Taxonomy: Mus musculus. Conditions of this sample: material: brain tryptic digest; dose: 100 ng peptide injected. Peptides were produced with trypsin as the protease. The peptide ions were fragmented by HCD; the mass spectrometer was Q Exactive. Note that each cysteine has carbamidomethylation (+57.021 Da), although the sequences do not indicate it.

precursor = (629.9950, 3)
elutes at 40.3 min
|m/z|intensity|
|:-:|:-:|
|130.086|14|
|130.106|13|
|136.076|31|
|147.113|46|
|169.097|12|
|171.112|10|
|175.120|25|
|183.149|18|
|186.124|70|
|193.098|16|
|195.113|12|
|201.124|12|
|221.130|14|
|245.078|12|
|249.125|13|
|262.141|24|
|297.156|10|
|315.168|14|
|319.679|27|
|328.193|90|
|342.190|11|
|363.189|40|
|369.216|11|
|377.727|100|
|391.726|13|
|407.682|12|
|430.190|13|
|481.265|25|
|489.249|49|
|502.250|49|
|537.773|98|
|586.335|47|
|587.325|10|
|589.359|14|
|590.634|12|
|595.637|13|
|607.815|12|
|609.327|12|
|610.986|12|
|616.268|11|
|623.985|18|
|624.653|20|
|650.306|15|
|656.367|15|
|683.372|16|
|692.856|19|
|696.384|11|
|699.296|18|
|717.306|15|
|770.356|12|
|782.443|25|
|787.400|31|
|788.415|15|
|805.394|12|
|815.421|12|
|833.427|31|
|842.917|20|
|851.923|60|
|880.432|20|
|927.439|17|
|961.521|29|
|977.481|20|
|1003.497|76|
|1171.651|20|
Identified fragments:
130.086  y1-NH3+
147.113  y1+
169.097  b2-NH3+
186.124  b2+
245.078  internal ED
262.141  y2+
297.156  b3-H2O+
315.168  b3+
363.189  y3+
369.216  internal GTPI
407.682  b8++
430.190  b4+
481.265  y8++
586.335  y10++
589.359  y5+
610.986  y16+++
616.268  b6+
623.985  prec-H2O+++
650.306  b12++
656.367  y12-H2O++
699.296  b7-H2O+
717.306  b7+
787.400  y14++
805.394  b15-NH3++
815.421  y7-H2O+
833.427  y7+
842.917  y15-H2O++
851.923  y15++
927.439  b9+
961.521  y8+
1171.651  y10+
Shortlist: {"GKEDEGTPIKEDIITDK": 0.99}
PTMs: none
Chemical formula: C80H134N20O32
Precursor error: +8.4 ppm
Intensity explained: 44%
Backbone bonds with an ion: 13 of 16
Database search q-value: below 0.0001
Protein match: Sodium channel protein type 2 subunit alpha (Scn2a, B1AWN6)
Protein positions: 1938-1954
Neutral mass: 1886.963 Da
Order not shown by the fragments: E5-G6, E11-D12